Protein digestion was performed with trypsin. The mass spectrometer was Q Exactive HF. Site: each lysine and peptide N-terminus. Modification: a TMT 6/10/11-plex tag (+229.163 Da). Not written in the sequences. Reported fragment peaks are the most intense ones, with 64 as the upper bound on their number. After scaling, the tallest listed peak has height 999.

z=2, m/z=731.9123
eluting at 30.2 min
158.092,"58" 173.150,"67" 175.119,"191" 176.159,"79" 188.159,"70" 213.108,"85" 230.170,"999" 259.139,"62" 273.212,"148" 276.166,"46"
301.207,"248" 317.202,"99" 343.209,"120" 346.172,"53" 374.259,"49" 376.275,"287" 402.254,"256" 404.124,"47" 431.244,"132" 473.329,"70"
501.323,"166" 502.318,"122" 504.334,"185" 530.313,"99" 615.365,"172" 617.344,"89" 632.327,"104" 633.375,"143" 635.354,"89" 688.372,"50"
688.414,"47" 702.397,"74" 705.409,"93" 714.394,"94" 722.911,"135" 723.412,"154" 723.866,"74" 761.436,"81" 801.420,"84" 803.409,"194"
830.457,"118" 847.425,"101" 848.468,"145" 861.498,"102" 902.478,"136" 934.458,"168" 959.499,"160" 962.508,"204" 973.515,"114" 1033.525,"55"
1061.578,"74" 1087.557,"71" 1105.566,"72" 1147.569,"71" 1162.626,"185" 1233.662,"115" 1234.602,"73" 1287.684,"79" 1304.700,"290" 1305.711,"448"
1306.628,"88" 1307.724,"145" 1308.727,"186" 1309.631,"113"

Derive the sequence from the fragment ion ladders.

In neutral form, the 2+ precursor at m/z 731.9123 has a mass of 1461.810 Da.

The y series is read from the C-terminus and starts from water plus a proton (19.018):
y1 376.275: +357.257 = K(+229.16)
y2 504.334: +128.059 = Q
y3 633.375: +129.041 = E
y4 761.436: +128.061 = Q
y5 848.468: +87.032 = S
y6 962.508: +114.040 = N
y7 1061.578: +99.070 = V
y8 1162.626: +101.048 = T
From: last y ion; to: whole peptide (MH+); difference: 300.19 = A with the terminal +229.16

From a start of one proton (1.007), the b ions read from the N-terminal end:
b1 301.207: +300.200 = A with the terminal +229.16
b2 402.254: +101.047 = T
b3 501.323: +99.069 = V
b4 615.365: +114.042 = N
b5 702.397: +87.032 = S
b6 830.457: +128.060 = Q
b7 959.499: +129.042 = E
b8 1087.557: +128.058 = Q
Step from the last b ion to MH+ less water: 357.25 = K(+229.16)

Peptide matched to the spectrum: ATVNSQEQK, computed mass 1461.819 Da.

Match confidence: 0.99
Ions assigned: cleaved tag = 230.170, a1 = 273.212, b1 = 301.207, a2 = 374.259, y1 = 376.275, b2 = 402.254, a3 = 473.329, b3 = 501.323, y2 = 504.334, b4 = 615.365, y3 = 633.375, b5 = 702.397, parent-H2O++ = 722.911, parent-H2O++ 13C = 723.412, y4 = 761.436, b6 = 830.457, y5 = 848.468, b7 = 959.499, y6 = 962.508, y7 = 1061.578, b8 = 1087.557, y8 = 1162.626